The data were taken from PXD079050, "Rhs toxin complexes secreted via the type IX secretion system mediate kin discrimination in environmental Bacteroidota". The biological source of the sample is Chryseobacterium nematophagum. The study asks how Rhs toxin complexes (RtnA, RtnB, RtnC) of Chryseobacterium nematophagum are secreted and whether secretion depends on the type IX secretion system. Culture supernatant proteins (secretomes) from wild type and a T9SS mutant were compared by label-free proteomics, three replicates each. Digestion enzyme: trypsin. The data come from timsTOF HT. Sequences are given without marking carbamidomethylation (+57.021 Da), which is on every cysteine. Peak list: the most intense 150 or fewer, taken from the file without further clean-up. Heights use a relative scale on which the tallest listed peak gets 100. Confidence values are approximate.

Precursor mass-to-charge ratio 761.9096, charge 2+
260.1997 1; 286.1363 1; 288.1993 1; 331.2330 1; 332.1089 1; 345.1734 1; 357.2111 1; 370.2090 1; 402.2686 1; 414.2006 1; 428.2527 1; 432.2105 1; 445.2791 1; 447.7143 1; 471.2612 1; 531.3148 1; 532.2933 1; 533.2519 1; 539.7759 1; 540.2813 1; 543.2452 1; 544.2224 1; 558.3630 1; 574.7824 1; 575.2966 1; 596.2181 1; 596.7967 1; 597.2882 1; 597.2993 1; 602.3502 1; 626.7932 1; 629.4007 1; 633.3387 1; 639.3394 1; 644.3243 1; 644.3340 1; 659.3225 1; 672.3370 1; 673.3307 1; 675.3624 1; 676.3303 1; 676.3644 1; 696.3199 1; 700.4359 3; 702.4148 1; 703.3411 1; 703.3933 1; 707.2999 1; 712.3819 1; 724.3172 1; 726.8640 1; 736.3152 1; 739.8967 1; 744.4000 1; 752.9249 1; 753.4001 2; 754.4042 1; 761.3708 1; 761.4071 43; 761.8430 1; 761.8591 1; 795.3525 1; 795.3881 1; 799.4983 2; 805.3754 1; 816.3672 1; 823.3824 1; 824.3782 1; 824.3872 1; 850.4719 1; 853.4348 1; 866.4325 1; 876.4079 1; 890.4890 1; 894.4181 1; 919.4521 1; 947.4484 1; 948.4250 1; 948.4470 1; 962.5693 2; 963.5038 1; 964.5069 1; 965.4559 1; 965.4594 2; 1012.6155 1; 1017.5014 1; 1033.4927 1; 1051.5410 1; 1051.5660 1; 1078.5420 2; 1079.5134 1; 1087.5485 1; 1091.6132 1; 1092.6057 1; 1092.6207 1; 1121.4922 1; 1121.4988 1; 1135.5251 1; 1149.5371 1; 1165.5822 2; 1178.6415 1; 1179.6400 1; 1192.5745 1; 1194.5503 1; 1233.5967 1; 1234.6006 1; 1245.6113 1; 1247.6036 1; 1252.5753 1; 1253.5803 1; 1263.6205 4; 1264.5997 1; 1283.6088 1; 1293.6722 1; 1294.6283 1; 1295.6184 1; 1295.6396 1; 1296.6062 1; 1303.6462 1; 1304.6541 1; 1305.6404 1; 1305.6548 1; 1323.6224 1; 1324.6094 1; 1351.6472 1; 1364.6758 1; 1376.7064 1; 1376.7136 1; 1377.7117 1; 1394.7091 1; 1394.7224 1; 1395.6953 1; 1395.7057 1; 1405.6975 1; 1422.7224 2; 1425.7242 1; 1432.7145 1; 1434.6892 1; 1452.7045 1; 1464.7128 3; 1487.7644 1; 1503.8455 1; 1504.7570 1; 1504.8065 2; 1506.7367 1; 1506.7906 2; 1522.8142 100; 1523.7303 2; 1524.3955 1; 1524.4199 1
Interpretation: KTDSEYVAAINAIK
Assignment confidence: confident, 99%
Not ruled out: none found
Modified residues: none
Chemical formula: C67H111N17O23
Precursor error: +0.5 ppm
Cleavages seen: 13 of 13
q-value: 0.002
Source protein: Alpha/beta hydrolase (D1632_03905, A0A3M7LG72)
Protein's organism: Chryseobacterium nematophagum
Termini: one end was not made by the enzyme
Stretches of unproven order: none
Peaks accounted for:
ion	m/z
y2	260.1997
y3	331.2330
b3	345.1734
b4-H2O	414.2006
y4-NH3	428.2527
b4	432.2105
y4	445.2791
b8^2+	447.7143
b10^2+	539.7759
b10^2+ M+1	540.2813
b5-H2O	543.2452
b5-NH3	544.2224
y5	558.3630
b11^2+	596.7967
b11^2+ M+1	597.2993
y6	629.4007
a6	696.3199
y7	700.4359
b6-NH3	707.2999
b6	724.3172
precursor-NH3^2+	753.4001
a7	795.3881
y8	799.4983
b7-H2O	805.3754
b7	823.3824
b7 M+1	824.3872
a8	866.4325
b8-H2O	876.4079
b8	894.4181
b9-H2O	947.4484
b9-NH3	948.4250
b9-H2O M+1	948.4470
y9	962.5693
b9	965.4594
b10	1078.5420
y10	1091.6132
y10 M+1	1092.6207
y11	1178.6415
y11 M+1	1179.6400
b11	1192.5745
b12-H2O	1245.6113
b12	1263.6205
y12	1293.6722
b13	1376.7064
y13-NH3	1377.7117
y13	1394.7224
precursor	1522.8142